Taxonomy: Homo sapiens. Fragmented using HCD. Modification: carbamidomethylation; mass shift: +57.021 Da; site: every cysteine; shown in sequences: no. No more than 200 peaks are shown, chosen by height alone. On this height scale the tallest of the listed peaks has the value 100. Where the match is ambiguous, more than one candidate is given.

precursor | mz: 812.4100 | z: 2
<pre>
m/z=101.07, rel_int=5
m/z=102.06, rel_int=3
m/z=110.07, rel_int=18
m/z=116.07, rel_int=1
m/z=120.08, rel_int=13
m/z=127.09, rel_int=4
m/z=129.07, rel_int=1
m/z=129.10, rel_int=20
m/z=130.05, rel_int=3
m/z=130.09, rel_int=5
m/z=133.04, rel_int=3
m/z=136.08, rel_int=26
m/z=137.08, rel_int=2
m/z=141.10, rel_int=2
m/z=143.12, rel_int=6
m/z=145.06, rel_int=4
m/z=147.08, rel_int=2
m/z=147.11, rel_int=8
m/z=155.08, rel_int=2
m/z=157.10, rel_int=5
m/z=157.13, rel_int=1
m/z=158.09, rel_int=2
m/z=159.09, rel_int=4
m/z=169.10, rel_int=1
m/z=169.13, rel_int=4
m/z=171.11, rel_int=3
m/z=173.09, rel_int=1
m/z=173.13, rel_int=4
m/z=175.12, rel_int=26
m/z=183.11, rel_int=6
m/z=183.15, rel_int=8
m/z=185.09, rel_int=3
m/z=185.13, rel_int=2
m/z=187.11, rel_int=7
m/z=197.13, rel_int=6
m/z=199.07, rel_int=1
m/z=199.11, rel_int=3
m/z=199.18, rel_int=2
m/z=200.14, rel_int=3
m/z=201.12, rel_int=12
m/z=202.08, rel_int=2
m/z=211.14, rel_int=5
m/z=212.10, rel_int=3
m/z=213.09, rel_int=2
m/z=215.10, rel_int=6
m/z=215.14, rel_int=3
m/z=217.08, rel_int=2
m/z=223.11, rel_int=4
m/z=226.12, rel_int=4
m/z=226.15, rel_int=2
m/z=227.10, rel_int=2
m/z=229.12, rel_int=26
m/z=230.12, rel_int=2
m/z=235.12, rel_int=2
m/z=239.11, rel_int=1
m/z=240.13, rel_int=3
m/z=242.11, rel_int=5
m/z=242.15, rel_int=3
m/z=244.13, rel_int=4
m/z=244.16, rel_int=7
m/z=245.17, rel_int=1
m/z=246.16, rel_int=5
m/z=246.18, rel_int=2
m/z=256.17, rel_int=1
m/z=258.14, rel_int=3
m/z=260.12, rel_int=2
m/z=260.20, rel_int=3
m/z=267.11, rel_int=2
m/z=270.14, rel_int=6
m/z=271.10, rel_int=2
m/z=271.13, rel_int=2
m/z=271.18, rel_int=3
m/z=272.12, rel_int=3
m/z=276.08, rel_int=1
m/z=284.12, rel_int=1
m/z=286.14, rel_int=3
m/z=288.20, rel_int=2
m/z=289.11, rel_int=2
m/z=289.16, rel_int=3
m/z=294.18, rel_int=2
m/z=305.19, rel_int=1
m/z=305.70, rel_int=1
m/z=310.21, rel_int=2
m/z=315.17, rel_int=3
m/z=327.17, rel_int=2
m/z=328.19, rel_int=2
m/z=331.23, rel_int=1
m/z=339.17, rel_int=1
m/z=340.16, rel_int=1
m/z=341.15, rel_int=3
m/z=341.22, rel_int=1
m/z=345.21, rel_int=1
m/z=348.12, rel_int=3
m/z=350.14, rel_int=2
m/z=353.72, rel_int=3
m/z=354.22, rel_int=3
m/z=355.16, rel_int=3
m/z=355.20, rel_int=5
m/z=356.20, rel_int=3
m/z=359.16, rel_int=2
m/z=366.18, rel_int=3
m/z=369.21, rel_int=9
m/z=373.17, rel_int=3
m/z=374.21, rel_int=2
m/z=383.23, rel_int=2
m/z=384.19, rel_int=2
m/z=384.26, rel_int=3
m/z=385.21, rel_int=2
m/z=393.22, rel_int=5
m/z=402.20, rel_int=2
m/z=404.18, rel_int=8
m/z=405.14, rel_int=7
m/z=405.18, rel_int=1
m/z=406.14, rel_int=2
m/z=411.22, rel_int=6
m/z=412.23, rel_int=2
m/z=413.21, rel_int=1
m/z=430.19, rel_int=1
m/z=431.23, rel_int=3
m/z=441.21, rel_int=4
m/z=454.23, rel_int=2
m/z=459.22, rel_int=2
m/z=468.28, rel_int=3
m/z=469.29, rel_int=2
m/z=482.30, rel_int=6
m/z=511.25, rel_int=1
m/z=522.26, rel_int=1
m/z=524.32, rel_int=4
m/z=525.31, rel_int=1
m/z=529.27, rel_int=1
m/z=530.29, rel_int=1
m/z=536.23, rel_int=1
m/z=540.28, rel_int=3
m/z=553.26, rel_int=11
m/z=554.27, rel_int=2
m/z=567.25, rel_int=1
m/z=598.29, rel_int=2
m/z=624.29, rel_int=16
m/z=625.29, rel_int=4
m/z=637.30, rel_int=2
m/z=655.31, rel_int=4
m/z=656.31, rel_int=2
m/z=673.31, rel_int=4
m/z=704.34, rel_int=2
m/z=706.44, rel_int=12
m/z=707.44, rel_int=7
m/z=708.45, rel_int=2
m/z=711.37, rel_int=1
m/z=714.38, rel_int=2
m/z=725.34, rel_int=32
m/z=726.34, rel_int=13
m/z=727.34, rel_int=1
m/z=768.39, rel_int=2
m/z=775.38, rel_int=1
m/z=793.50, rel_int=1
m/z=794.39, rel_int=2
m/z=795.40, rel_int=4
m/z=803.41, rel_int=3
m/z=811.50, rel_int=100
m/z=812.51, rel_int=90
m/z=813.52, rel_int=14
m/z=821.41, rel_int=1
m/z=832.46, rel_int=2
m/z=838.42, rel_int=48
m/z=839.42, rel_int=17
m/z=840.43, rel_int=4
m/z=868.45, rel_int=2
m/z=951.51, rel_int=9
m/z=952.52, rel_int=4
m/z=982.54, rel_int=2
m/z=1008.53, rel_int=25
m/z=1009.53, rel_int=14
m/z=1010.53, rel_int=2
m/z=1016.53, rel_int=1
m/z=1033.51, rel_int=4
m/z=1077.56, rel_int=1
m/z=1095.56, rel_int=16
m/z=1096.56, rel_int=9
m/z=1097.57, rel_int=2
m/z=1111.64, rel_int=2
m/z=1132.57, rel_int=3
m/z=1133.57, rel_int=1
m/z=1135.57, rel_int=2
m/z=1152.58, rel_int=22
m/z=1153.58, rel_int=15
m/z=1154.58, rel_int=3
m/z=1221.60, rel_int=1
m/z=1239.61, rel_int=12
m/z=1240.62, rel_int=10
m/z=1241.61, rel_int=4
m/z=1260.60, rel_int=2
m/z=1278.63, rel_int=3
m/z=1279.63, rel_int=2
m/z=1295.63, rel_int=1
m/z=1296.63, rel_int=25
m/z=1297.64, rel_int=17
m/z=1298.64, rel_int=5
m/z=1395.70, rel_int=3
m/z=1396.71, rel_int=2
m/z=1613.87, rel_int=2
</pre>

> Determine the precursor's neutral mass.
1622.805 Da; that is (m/z − 1.00728) times 2.

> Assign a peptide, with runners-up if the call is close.
  LDVGSGSGILTACFAR (confidence 0.99)

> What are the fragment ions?
120.08 (immonium F); 129.10 (internal VG-CO); 133.04 (immonium C(cam)); 143.12 (internal GI-CO); 145.06 (internal GS); 155.08 (internal TA-H2O); 157.10 (internal VG); 158.09 (y(1)-NH3); 171.11 (internal GI); 173.09 (internal TA); 175.12 (y(1)); 187.11 (internal DV-CO); 197.13 (internal LT-H2O); 201.12 (a(2)); 202.08 (internal GSG); 215.10 (internal DV); 215.14 (internal LT); 226.12 (internal VGS-H2O); 229.12 (b(2)); 230.12 (b(2) iso1); 240.13 (internal SGI-H2O); 244.13 (internal VGS); 246.16 (y(2)); 258.14 (internal SGI); 272.12 (internal DVG); 289.11 (internal GSGS); 315.17 (internal GSGI); 328.19 (b(3)); 359.16 (internal DVGS); 385.21 (b(4)); 393.22 (y(3)); 454.23 (b(5)-H2O); 511.25 (b(6)-H2O); 529.27 (b(6)); 536.23 (y(4)-NH3); 553.26 (y(4)); 598.29 (b(7)-H2O); 624.29 (y(5)); 625.29 (y(5) iso1); 655.31 (b(8)-H2O); 656.31 (b(8)-H2O iso1); 673.31 (b(8)); 725.34 (y(6)); 726.34 (y(6) iso1); 727.34 (y(6) iso2); 768.39 (b(9)-H2O); 838.42 (y(7)); 839.42 (y(7) iso1); 840.43 (y(7) iso2); 951.51 (y(8)); 1008.53 (y(9)); 1009.53 (y(9) iso1); 1010.53 (y(9) iso2); 1077.56 (y(10)-H2O); 1095.56 (y(10)); 1096.56 (y(10) iso1); 1097.57 (y(10) iso2); 1152.58 (y(11)); 1153.58 (y(11) iso1); 1154.58 (y(11) iso2); 1221.60 (y(12)-H2O); 1239.61 (y(12)); 1240.62 (y(12) iso1); 1241.61 (y(12) iso2); 1278.63 (y(13)-H2O); 1279.63 (y(13)-H2O iso1); 1296.63 (y(13)); 1297.64 (y(13) iso1); 1298.64 (y(13) iso2); 1395.70 (y(14)); 1396.71 (y(14) iso1)

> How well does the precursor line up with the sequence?
Taking 812.4116 as the calculated m/z, the error equals -2.0 ppm.